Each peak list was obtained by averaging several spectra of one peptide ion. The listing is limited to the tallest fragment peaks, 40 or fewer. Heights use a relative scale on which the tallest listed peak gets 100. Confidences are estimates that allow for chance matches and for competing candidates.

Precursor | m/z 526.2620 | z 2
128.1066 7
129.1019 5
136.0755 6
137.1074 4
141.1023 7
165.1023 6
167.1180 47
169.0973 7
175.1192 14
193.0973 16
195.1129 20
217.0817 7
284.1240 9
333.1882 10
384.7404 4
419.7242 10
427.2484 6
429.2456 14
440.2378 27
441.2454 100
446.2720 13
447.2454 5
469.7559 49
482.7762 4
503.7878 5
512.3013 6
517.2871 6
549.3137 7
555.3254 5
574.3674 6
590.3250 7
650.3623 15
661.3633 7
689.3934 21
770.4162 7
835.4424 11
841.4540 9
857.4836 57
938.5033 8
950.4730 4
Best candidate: TN[Deamidated]GQTFNLR
Certainty: 0.90
Modified residues: deamidation on N2; Elemental formula: C44H70N14O16; Explained intensity: 10%; Bond coverage: 5 of 8; Residues the ladder does not order: G3-Q4, F6-L8
Peak annotations:
y1: 175.1192
b2: 217.0817
y4: 549.3137
y5: 650.3623
y7: 835.4424
y8: 950.4730

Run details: The specimen is from Escherichia coli. Precursor fragmentation: HCD.